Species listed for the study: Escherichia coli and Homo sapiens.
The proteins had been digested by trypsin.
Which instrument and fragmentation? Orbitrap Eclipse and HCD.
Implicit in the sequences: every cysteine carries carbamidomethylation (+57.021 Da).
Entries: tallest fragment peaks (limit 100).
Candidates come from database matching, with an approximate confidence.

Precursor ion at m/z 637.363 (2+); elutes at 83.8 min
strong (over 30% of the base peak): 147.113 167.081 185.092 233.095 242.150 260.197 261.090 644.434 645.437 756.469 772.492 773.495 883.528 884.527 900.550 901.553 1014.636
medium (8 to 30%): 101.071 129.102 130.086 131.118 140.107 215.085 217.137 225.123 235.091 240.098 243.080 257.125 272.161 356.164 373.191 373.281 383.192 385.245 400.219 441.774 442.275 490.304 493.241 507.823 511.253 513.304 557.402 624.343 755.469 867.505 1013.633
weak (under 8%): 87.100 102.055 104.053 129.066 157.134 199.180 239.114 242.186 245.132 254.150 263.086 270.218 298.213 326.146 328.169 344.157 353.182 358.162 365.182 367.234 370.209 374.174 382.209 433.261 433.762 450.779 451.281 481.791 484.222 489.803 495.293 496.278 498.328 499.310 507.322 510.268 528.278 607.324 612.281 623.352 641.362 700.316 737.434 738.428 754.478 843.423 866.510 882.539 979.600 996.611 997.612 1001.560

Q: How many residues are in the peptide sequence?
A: 10 residues long.

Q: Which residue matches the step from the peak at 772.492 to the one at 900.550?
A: Spacing 128.058 -> glutamine (Q), residue mass 128.059.

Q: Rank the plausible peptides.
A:
1) EMLQQSK(+56.03)ILK 90%

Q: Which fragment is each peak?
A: imm. Q (101.071), a1 (102.055), imm. M (104.053), y1-H2O (129.102), y1-NH3 (130.086), y1 (147.113), a2 (233.095), y2-H2O (242.186), b2-H2O (243.080), y2 (260.197), b2 (261.090), int. QQS-H2O (326.146), int. QQS (344.157), b3-H2O (356.164), int. SK(+56.03)I-H2O (367.234), int. LQQ (370.209), int. MLQ (373.191), y3 (373.281), b3 (374.174), int. QSK(+56.03)-H2O (382.209), int. SK(+56.03)I (385.245), int. QSK(+56.03) (400.219), y7-H2O++ (441.774), y7++ (450.779), b4-H2O (484.222), int. SK(+56.03)IL (498.328), y8++ (507.322), int. QSK(+56.03)I (513.304), int. QQSK(+56.03) (528.278), y4 (557.402), b5-H2O (612.281), y5 (644.434), y6-H2O (754.478), y6-NH3 (755.469), y6 (772.492), y7-H2O (882.539), y7-NH3 (883.528), y7 (900.550), y8-NH3 (996.611), y8 (1013.633)

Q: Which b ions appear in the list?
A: b2 and b3.

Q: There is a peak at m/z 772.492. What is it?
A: The ion observed at m/z 772.492 is y6. It represents the last 6 residues (QSKILK), charge 1+.